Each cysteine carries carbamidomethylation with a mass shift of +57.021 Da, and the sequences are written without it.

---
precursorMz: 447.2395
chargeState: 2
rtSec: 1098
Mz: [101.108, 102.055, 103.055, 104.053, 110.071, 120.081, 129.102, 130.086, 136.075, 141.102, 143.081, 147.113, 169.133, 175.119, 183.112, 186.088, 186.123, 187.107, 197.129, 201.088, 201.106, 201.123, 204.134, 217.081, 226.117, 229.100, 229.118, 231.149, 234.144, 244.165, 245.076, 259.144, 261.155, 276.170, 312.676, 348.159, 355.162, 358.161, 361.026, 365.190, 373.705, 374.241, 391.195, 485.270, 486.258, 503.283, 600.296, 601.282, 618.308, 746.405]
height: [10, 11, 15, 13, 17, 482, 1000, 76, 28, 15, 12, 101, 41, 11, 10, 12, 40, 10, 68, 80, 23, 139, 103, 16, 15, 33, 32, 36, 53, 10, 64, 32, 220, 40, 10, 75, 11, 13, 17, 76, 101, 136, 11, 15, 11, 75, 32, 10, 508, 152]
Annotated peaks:
ion	m/z
y1 +K	147.113
y2 +G	204.134
y3 +G	261.155
y4 +L	374.241
y5 +E	503.283
y6 +D	618.308
y7 +K	746.405
y7^2	373.705
b2 +FK	276.170
b3 +D	391.195
y1-H2O	129.102
y1-NH3	130.086
y2-H2O	186.123
y2-NH3	187.107
y5-H2O	485.270
y5-NH3	486.258
y6-H2O	600.296
y6-NH3	601.282
y7-NH3^2	365.190
b2-NH3	259.144
DE-CO internal	217.081
DE internal	245.076
DEL internal	358.161
imm K	101.108
imm E	102.055
imm F	120.081
Peptide matches:
* FKDELGGK - 0.99
PTMs: none
Intensity explained: 81%
Bond coverage: 7 of 7
Order not shown by the fragments: none

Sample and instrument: The protein sample was treated with trypsin for digestion. Tandem mass spectra were obtained on Q Exactive.